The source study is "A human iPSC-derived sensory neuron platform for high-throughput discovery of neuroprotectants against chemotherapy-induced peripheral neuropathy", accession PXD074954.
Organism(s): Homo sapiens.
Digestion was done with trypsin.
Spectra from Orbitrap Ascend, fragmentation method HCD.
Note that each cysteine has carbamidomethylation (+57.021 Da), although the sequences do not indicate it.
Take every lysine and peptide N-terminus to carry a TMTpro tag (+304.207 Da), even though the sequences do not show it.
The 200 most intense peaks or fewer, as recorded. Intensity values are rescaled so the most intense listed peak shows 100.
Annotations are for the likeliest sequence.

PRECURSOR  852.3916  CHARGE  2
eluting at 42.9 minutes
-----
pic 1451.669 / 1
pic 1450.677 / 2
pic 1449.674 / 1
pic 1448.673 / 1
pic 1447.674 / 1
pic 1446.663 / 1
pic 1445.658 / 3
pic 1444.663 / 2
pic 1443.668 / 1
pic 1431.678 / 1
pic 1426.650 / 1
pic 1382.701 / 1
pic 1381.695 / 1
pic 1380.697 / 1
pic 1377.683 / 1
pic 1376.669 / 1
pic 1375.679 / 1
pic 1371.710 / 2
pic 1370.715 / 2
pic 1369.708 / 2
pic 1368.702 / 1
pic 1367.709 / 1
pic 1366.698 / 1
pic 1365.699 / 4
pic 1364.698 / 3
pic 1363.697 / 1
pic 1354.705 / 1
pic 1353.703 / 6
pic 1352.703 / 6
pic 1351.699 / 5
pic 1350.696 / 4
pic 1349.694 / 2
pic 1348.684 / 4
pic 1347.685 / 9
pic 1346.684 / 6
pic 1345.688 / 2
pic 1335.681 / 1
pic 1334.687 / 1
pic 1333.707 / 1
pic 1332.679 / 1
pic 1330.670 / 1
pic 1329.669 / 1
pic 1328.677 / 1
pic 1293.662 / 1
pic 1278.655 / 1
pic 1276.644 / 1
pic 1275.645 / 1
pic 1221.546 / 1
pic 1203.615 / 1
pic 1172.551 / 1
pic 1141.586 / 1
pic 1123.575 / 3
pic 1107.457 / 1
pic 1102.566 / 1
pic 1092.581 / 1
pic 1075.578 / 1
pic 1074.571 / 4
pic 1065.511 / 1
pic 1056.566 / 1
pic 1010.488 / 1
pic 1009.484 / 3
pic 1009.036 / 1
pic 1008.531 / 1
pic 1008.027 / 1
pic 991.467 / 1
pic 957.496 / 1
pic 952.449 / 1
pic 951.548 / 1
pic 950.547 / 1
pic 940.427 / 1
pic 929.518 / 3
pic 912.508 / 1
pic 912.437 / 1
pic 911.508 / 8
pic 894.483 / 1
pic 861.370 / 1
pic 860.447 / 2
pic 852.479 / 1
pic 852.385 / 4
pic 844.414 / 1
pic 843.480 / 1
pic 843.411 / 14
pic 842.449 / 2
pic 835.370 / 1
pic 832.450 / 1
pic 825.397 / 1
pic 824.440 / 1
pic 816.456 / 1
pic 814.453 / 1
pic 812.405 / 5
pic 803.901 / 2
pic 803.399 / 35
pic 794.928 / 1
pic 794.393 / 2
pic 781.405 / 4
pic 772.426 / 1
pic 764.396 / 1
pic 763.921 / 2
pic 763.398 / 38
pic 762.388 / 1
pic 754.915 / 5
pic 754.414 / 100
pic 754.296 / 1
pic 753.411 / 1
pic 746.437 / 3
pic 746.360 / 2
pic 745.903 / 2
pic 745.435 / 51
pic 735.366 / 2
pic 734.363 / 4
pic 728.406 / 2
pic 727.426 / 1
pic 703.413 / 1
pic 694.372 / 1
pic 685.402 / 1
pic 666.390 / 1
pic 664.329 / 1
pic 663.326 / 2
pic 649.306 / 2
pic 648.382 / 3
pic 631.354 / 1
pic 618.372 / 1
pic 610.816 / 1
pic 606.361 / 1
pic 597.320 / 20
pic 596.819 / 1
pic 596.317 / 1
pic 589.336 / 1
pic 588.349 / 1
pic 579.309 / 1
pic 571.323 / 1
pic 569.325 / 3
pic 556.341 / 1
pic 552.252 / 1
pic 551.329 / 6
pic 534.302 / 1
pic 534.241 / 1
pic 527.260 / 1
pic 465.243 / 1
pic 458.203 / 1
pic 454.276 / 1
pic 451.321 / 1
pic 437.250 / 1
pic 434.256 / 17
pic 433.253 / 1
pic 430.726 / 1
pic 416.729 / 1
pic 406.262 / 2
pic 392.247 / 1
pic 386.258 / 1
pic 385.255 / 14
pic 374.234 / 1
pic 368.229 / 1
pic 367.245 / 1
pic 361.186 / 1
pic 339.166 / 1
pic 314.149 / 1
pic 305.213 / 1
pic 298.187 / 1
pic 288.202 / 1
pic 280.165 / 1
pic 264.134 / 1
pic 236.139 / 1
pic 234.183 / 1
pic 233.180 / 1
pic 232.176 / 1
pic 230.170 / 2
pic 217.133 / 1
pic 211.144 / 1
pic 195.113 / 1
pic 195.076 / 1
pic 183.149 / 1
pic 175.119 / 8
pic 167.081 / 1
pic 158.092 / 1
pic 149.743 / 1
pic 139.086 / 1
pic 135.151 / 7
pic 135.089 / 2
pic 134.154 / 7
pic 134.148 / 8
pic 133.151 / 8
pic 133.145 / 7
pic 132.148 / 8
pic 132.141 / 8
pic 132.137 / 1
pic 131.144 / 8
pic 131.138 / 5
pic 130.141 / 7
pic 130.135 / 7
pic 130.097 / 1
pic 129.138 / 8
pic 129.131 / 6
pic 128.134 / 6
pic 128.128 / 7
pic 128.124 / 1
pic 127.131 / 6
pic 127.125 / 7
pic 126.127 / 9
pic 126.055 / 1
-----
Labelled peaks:
745.44,y7-98
763.40,b4-98
803.40,parent-98^2
597.32,b2
434.26,b1
843.41,y7
385.26,y3
126.13,reporter
134.15,reporter
133.15,reporter
132.14,reporter
131.14,reporter
132.15,reporter
175.12,y1
129.14,reporter
134.15,reporter
135.15,reporter
127.13,reporter
130.14,reporter
130.14,reporter
128.13,reporter
133.15,reporter
551.33,y5-98
128.13,reporter
127.13,reporter
129.13,reporter
131.14,reporter
852.39,parent^2
569.33,a2
1009.48,y9-98
746.44,y7-98 13C
648.38,y6-98
860.45,b5-98
406.26,a1
746.36,y6
649.31,y5
803.90,parent-98^2 13C
305.21,tag ion
764.40,b4-98 13C
1221.55,b8-98
694.37,b3
368.23,y3-17
579.31,b2-18
367.25,y3-18
183.15,int PL-28
844.41,y7 13C
454.28,y4-98
1431.68,b10-98
1172.55,y10-98
158.09,y1-17
534.24,y4-18
861.37,b4
386.26,y3 13C
288.20,y2
211.14,int PL
825.40,y7-18
1107.46,y9
132.14,reporter
195.11,int PP
128.12,reporter
552.25,y4
1010.49,y9-98 13C
957.50,b6-98
912.44,y8-98
First choice: EYPS(+79.97)PPPS(+79.97)PLR [99%]
Mods: phosphorylation on S4 and phosphorylation on S8
Formula: C65[13C]7H113N15[15N]2O26P2
Cleavages seen: 10 of 10
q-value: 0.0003
Observed mass: 1702.769 Da